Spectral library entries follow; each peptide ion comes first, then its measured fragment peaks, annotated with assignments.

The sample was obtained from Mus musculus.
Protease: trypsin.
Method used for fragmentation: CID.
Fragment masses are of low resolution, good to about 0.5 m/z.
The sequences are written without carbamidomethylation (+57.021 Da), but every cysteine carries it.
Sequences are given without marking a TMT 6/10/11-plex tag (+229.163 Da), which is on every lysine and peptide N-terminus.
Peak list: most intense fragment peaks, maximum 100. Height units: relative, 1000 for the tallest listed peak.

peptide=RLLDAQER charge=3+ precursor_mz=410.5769
pic 157.98 intensité 17
pic 175.10 intensité 140 y1
pic 176.14 intensité 16
pic 193.64 intensité 34
pic 230.16 intensité 58
pic 231.10 intensité 16
pic 236.35 intensité 17
pic 250.28 intensité 44
pic 280.48 intensité 29
pic 281.21 intensité 28
pic 285.97 intensité 18
pic 292.36 intensité 24
pic 304.10 intensité 33 y2
pic 306.74 intensité 16
pic 313.06 intensité 21
pic 314.25 intensité 17
pic 315.10 intensité 31
pic 315.79 intensité 50
pic 328.29 intensité 50
pic 329.18 intensité 15
pic 343.37 intensité 15
pic 344.33 intensité 25
pic 345.25 intensité 26
pic 354.97 intensité 17
pic 358.03 intensité 17
pic 363.17 intensité 15
pic 364.37 intensité 1000 b4(2+)
pic 366.12 intensité 33
pic 367.21 intensité 25
pic 367.86 intensité 20
pic 368.86 intensité 19
pic 372.19 intensité 28
pic 373.22 intensité 109
pic 375.10 intensité 246
pic 376.10 intensité 94
pic 377.44 intensité 40
pic 378.70 intensité 25
pic 380.00 intensité 75
pic 384.01 intensité 105
pic 384.94 intensité 21
pic 385.67 intensité 47
pic 387.13 intensité 25
pic 388.90 intensité 98
pic 389.79 intensité 203
pic 391.20 intensité 40
pic 393.03 intensité 78
pic 395.14 intensité 43
pic 395.95 intensité 77
pic 396.64 intensité 61
pic 398.61 intensité 274
pic 399.81 intensité 59
pic 401.93 intensité 125
pic 402.63 intensité 16
pic 403.47 intensité 20
pic 404.60 intensité 692 p-H2O(3+)
pic 405.65 intensité 17
pic 406.53 intensité 28
pic 407.50 intensité 25
pic 415.12 intensité 21
pic 427.19 intensité 24
pic 432.24 intensité 66 y3
pic 449.84 intensité 23
pic 454.48 intensité 21
pic 455.41 intensité 26
pic 459.20 intensité 59
pic 460.06 intensité 39
pic 463.69 intensité 125 b6(2+)
pic 464.70 intensité 16
pic 482.25 intensité 107 b2-NH3
pic 483.29 intensité 39 b2-NH3 isotope
pic 485.20 intensité 111 y4-H2O
pic 486.23 intensité 63
pic 487.08 intensité 19
pic 503.16 intensité 358 y4
pic 504.25 intensité 113 y4 isotope
pic 505.96 intensité 19
pic 514.23 intensité 125
pic 515.14 intensité 23
pic 519.06 intensité 26
pic 519.79 intensité 58
pic 528.38 intensité 680 b7(2+)
pic 536.16 intensité 16
pic 537.24 intensité 193
pic 538.22 intensité 92
pic 551.49 intensité 19
pic 552.53 intensité 17
pic 566.97 intensité 16
pic 595.12 intensité 34
pic 598.46 intensité 29
pic 600.01 intensité 36
pic 618.00 intensité 70
pic 618.93 intensité 37
pic 647.19 intensité 15
pic 652.03 intensité 20
pic 664.04 intensité 19
pic 665.05 intensité 24
pic 669.11 intensité 22
pic 670.12 intensité 23
pic 678.21 intensité 67
pic 710.18 intensité 24
Probability: 0.99

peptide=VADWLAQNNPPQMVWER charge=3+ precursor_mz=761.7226
pic 301.25 intensité 29
pic 304.14 intensité 73
pic 323.02 intensité 27
pic 400.24 intensité 54
pic 407.68 intensité 85 b5(2+)
pic 443.27 intensité 129 b6(2+)
pic 472.06 intensité 91 y3-H2O
pic 473.08 intensité 42
pic 490.11 intensité 481 y3
pic 491.10 intensité 76 y3 isotope
pic 507.24 intensité 37
pic 512.64 intensité 71
pic 515.14 intensité 30 b3
pic 521.78 intensité 1000 y8(2+)
pic 522.82 intensité 36
pic 547.29 intensité 57
pic 553.15 intensité 36
pic 555.69 intensité 41
pic 564.20 intensité 165 b8(2+)
pic 578.86 intensité 175 y9(2+)
pic 589.21 intensité 52 y4
pic 590.09 intensité 33
pic 598.86 intensité 46
pic 612.78 intensité 364
pic 620.30 intensité 70
pic 621.25 intensité 857 b9(2+)
pic 635.80 intensité 102 y10(2+)
pic 639.89 intensité 31
pic 646.19 intensité 42
pic 647.21 intensité 80
pic 661.48 intensité 26
pic 663.14 intensité 25
pic 669.48 intensité 47
pic 674.62 intensité 23
pic 679.27 intensité 23
pic 690.16 intensité 26
pic 691.24 intensité 49
pic 699.84 intensité 142 y11(2+)
pic 701.19 intensité 65 b4
pic 702.08 intensité 28
pic 703.03 intensité 23
pic 703.72 intensité 25
pic 704.58 intensité 24
pic 717.62 intensité 22
pic 719.52 intensité 338
pic 723.40 intensité 24
pic 726.49 intensité 42
pic 727.18 intensité 22
pic 730.70 intensité 25
pic 731.86 intensité 28
pic 735.24 intensité 165 y12(2+)
pic 737.35 intensité 25
pic 739.62 intensité 26
pic 740.50 intensité 121
pic 741.67 intensité 21
pic 743.14 intensité 39
pic 744.11 intensité 44
pic 746.12 intensité 44
pic 747.01 intensité 67
pic 747.66 intensité 32
pic 750.14 intensité 345
pic 751.54 intensité 37
pic 752.44 intensité 41
pic 753.36 intensité 24
pic 755.98 intensité 346
pic 773.71 intensité 30
pic 782.71 intensité 21
pic 814.40 intensité 221 b5
pic 831.04 intensité 25
pic 839.12 intensité 57
pic 842.37 intensité 23
pic 847.59 intensité 181 b13(2+)
pic 848.28 intensité 163 y6
pic 859.96 intensité 30
pic 860.89 intensité 26
pic 874.70 intensité 24
pic 883.90 intensité 36
pic 885.20 intensité 210 b6
pic 886.14 intensité 61 b6 isotope
pic 888.75 intensité 202
pic 897.49 intensité 948 b14(2+)
pic 945.20 intensité 101 y7
pic 957.18 intensité 26
pic 982.08 intensité 39
pic 990.52 intensité 202 b15(2+)
pic 1013.23 intensité 103 b7
pic 1014.35 intensité 26 b7 isotope
pic 1042.23 intensité 575 y8
pic 1043.37 intensité 169 y8 isotope
pic 1054.62 intensité 40
pic 1055.32 intensité 45
pic 1127.26 intensité 70 b8
pic 1128.22 intensité 42 b8 isotope
pic 1156.25 intensité 88 y9
pic 1157.24 intensité 63 y9 isotope
pic 1224.39 intensité 83 b9-NH3
pic 1225.42 intensité 38 b9-NH3 isotope
pic 1241.39 intensité 238 b9
pic 1242.45 intensité 203 b9 isotope
pic 1270.41 intensité 43 y10
Probability: 0.99